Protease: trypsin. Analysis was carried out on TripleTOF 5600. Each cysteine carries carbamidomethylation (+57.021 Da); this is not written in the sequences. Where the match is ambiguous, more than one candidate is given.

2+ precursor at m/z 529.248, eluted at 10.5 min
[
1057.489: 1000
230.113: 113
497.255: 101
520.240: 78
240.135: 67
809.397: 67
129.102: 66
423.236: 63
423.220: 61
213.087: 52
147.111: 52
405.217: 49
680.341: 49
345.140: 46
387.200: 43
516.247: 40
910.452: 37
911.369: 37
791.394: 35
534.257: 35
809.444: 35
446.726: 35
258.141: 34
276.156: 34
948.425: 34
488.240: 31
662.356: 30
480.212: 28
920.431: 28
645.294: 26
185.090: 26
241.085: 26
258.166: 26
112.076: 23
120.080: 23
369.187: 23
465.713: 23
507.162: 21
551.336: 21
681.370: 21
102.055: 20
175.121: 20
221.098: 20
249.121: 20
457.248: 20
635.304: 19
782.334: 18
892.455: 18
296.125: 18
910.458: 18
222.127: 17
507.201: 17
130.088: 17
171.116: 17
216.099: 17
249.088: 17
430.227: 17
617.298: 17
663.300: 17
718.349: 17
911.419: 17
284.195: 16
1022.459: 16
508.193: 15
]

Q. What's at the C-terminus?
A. It is lysine (K).

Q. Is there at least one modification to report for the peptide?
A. Yes. The peptide carries the following: oxidation on M1.

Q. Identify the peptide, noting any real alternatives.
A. M(+15.99)TEEKFEK [0.99]

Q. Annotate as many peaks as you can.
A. 102.055 [immonium E], 120.080 [immonium F], 129.102 [y1-H2O], 130.088 [y1-NH3], 147.111 [y1], 185.090 [b2-CH4SO], 221.098 [a2], 249.088 [b2], 258.141 [y2-H2O], 276.156 [y2], 405.217 [y6 2+], 423.220 [y3], 446.726 [y7-H2O 2+], 507.162 [b4], 520.240 [parent-H2O 2+], 534.257 [int EEKF], 551.336 [y4], 662.356 [y5-H2O], 680.341 [y5], 782.334 [b6], 791.394 [y6-H2O], 809.397 [y6], 892.455 [y7-H2O], 910.452 [y7], 911.369 [b7], 1057.489 [parent]

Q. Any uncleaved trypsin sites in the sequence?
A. 1; cleavage was missed after K5.